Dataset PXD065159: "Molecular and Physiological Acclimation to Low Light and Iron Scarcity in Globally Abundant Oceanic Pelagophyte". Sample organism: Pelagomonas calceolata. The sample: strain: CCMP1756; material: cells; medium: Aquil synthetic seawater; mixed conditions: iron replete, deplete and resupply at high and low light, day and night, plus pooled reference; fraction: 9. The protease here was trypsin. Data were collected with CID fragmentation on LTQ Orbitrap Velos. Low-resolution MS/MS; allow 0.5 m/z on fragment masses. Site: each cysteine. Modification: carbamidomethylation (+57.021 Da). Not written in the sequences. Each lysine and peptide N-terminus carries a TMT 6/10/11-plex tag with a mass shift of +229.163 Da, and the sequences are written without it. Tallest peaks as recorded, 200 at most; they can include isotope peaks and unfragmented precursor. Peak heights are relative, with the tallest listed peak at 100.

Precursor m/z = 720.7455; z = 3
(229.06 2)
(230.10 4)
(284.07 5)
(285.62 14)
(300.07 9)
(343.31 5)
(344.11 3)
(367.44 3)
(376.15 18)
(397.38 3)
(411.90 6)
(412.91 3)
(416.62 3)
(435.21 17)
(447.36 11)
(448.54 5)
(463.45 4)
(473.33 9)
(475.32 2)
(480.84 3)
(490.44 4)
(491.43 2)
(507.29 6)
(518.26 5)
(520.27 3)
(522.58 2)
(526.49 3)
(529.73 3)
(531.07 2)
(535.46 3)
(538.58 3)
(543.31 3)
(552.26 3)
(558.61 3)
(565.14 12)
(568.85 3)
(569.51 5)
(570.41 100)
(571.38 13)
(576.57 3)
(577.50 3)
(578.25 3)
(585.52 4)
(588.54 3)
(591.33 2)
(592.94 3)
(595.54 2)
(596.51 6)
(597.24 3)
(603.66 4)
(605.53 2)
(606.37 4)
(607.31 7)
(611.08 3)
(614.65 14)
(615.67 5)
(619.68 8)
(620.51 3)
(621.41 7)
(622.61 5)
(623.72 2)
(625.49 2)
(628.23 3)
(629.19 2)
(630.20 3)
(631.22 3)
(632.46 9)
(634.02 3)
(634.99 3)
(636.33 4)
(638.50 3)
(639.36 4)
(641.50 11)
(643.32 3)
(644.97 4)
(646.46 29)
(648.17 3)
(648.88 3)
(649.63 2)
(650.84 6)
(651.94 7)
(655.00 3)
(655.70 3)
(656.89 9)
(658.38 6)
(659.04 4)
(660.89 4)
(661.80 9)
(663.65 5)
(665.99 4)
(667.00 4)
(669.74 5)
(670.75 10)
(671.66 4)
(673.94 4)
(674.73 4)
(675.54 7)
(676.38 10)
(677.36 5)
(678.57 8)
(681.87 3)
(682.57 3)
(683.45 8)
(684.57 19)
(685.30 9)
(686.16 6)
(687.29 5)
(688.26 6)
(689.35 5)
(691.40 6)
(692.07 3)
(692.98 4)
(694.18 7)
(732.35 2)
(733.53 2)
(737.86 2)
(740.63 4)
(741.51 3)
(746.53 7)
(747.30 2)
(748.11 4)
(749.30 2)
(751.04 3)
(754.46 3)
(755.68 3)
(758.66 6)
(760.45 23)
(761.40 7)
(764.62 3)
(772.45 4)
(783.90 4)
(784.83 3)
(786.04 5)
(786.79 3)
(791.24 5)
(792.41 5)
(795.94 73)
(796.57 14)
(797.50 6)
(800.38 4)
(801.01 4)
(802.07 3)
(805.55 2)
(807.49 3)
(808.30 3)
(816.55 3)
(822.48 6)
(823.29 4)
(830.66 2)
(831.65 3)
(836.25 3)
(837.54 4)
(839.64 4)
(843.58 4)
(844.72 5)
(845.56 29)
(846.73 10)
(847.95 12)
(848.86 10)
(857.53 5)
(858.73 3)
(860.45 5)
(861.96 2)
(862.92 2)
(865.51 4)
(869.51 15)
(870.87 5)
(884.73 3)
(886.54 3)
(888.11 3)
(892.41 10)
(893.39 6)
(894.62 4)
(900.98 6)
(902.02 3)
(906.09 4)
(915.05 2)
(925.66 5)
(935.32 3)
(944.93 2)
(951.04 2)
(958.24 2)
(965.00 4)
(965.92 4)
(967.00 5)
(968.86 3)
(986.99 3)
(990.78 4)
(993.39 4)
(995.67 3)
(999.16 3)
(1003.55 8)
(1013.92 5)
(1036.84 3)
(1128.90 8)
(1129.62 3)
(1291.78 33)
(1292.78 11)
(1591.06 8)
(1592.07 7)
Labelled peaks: 343.31 -> b1, 376.15 -> y1, 435.21 -> y6++, 473.33 -> y2, 565.14 -> b8++, 570.41 -> y3, 571.38 -> y3 isotope, 641.50 -> y4, 646.46 -> b9++, 760.45 -> b11++, 772.45 -> y5, 795.94 -> b12++, 845.56 -> b5, 846.73 -> b5 isotope, 869.51 -> y6, 1291.78 -> b9, 1292.78 -> b9 isotope
ID: LELFLPADYPMAPPK [very high]
PTMs: only the fixed ones
Molecular formula: C98[13C]8H164N18[15N]2O25S
Theoretical neutral mass: 2159.2106 Da
Precursor error: +1.9 ppm
Cleavages seen: 9 of 14
Protein: E2 ubiquitin-conjugating enzyme (PECAL_1P29980, A0A8J2WSD8)
Species: Pelagomonas calceolata
Precursor neutral mass: 2159.215 Da